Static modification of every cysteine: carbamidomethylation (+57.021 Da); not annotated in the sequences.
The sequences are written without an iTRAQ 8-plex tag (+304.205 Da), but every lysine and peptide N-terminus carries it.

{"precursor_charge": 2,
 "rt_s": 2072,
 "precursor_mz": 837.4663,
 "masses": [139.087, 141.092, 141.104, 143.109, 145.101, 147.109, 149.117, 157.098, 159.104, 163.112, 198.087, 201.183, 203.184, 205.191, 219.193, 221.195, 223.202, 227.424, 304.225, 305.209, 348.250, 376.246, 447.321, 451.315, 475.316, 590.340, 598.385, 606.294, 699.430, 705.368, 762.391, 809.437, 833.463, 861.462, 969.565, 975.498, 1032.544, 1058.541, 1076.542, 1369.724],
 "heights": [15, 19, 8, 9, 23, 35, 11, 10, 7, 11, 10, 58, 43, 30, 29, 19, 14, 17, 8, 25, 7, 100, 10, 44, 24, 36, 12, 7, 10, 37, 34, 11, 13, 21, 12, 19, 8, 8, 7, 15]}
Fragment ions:
* 451.315 = y1
* 598.385 = y2
* 699.430 = y3
* 969.565 = y6
* 376.246 = b1
* 475.316 = b2
* 590.340 = b3
* 705.368 = b4
* 762.391 = b5
* 861.462 = b6
* 975.498 = b7
* 1076.542 = b8
* 1058.541 = b8-H2O
* 348.250 = a1
* 447.321 = a2
* 833.463 = a6
* 157.098 = internal GV
* 305.209 = whole tag
Candidate sequences:
1. AVDDGVNTFK: very high, 99%
Explained intensity: 51% | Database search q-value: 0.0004 | Source protein: T-complex protein 1 subunit theta (CCT8, A0A452F2N4) | Measured neutral mass: 1672.918 Da

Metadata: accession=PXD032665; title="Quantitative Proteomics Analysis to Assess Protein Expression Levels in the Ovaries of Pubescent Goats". The specimen is from Capra hircus. The sample: strain: Anhui white goat; material: ovary; itraq mix: prepubertal and pubertal ovaries. Protease used: trypsin. The instrument in this experiment was Q Exactive HF.